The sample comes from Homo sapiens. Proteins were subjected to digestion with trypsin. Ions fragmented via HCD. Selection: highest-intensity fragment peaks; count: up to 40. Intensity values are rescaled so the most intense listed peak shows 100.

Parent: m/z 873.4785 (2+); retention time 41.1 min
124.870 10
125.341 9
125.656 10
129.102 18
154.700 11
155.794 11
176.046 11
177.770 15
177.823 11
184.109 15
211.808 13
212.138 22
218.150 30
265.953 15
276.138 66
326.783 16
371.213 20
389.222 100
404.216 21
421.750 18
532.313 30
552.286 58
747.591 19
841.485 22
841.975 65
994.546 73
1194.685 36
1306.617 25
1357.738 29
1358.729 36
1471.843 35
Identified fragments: 389.222 -> b3, 276.138 -> b2, 552.286 -> b4, 1194.685 -> y11, 532.313 -> y5, 218.150 -> y2, 1357.738 -> y12, 841.485 -> precursor-CH4SO++, 212.138 -> b2-CH4SO, 404.216 -> y4, 371.213 -> b3-H2O, 129.102 -> y1-H2O
Leading candidate: M[Oxidation]KLYSLSVLYKGEAK
Conf.: confident
Calculated mass: 1744.9433 Da | Mass error: -0.5 ppm | Intensity explained: 52% | Backbone bonds with an ion: 6 of 14 | Organism: Homo sapiens | Precursor neutral mass: 1744.942 Da | Residues whose order the peaks leave open: M1-K2, S5-Y10, G12-E13, A14-K15